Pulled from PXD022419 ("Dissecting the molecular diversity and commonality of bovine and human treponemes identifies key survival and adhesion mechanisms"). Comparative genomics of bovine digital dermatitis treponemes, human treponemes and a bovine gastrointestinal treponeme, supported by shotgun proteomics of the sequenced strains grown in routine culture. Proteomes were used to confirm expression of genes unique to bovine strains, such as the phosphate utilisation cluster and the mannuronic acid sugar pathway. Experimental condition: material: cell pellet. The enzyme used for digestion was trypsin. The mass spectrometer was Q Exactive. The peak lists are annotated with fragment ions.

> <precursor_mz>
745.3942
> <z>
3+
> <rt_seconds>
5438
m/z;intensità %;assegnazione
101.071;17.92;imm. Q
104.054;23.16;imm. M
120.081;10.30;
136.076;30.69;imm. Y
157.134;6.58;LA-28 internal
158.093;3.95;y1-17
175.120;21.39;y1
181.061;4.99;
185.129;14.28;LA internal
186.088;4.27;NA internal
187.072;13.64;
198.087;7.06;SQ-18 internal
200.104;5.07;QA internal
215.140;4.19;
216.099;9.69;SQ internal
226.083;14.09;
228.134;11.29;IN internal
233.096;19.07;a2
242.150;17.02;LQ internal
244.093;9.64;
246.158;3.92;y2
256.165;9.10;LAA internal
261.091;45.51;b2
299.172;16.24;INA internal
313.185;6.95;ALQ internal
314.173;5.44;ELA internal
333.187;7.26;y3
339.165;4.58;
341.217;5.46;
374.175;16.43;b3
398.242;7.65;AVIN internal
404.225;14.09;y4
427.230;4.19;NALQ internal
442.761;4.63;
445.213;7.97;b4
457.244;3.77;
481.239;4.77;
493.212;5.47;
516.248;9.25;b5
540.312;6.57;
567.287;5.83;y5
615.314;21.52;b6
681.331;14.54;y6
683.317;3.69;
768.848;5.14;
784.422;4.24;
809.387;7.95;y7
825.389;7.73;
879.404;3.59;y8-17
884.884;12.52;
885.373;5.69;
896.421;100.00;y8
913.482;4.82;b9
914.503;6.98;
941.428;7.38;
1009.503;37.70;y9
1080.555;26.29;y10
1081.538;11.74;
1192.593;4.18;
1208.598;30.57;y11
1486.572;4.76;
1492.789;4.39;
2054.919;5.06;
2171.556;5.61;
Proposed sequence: MELAAVINALQAISQNYASAR
How sure: high
PTMs: none | Chemical formula: C96H160N28O31S | Calculated monoisotopic mass: 2233.1525 Da | Precursor mass error: +3.7 ppm | Explained intensity: 77% | Bonds covered: 17 of 20 | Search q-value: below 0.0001 | Source protein: Ribonuclease H (rnhA, A0A7H8VML9) | Observed mass: 2233.161 Da | Order taken from the database: M1-E2, I7-A9